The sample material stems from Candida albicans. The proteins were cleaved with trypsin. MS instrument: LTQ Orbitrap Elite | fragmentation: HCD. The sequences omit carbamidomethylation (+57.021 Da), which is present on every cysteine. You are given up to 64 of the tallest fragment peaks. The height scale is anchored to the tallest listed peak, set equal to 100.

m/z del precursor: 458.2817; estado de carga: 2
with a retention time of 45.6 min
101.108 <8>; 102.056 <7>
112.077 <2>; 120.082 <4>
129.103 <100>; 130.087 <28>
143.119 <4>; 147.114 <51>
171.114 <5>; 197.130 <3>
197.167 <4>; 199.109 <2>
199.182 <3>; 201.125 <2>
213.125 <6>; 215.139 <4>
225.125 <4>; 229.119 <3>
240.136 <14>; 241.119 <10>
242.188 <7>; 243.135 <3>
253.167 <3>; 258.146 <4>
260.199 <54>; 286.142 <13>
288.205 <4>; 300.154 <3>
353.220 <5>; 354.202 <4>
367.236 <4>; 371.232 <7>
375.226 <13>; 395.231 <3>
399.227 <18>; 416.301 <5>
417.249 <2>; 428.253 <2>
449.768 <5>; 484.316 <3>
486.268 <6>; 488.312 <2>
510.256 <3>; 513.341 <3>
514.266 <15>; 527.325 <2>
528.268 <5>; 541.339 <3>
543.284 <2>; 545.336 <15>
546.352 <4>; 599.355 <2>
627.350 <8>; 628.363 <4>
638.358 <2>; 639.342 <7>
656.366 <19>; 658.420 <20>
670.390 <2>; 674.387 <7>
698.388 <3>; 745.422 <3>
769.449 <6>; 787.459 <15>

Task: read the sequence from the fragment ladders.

For precursor m/z 458.2817 and charge 2+: neutral mass 914.549 Da.

y ions: C-terminus first, starting mass water plus a proton (19.018):
y1 147.114: +128.096 = K
y2 260.199: +113.085 = L/I
y3 375.226: +115.027 = D
y4 488.312: +113.086 = L/I
y5 545.336: +57.024 = G
y6 658.420: +113.084 = L/I
y7 787.459: +129.039 = E
From the final y ion to the full peptide (MH+): 128.10 = K

b-ion ladder, read starting at the N-terminus, from a single proton (1.007):
b2 258.146: +257.139 = a gap that fits E + K, or R + T (order open)
b3 371.232: +113.086 = L/I
b4 428.253: +57.021 = G
b5 541.339: +113.086 = L/I
b6 656.366: +115.027 = D
b7 769.449: +113.083 = L/I
What remains between the final b ion and the whole peptide (MH+, less water)? 128.10 = K

The match is the peptide KELGIDLK. Its calculated mass is 914.544 Da. These steps cannot tell L from I.

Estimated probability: 99%
Peaks accounted for: 147.114 [y1], 260.199 [y2], 375.226 [y3], 488.312 [y4], 545.336 [y5], 658.420 [y6], 787.459 [y7], 258.146 [b2], 371.232 [b3], 428.253 [b4], 541.339 [b5], 656.366 [b6], 769.449 [b7], 129.103 [y1-H2O], 130.087 [y1-NH3], 242.188 [y2-H2O], 527.325 [y5-H2O], 240.136 [b2-H2O], 241.119 [b2-NH3], 353.220 [b3-H2O], 354.202 [b3-NH3], 638.358 [b6-H2O], 639.342 [b6-NH3], 101.108 [a1], 513.341 [a5], 449.768 [precursor-NH3(2+)], 143.119 [internal LG-CO], 171.114 [internal LG], 201.125 [internal ID-CO], 215.139 [internal EL-CO], 225.125 [internal EL-H2O], 229.119 [internal ID], 243.135 [internal EL], 286.142 [internal GID], 399.227 [internal LGID], 102.056 [immonium E]
Likely also present: IRDELAEELRK, charge 3, m/z 457.93; its peaks: 416.301 [y3], 514.266 [b4], 627.350 [b5], 674.387 [y5], 698.388 [b6], 745.422 [y6]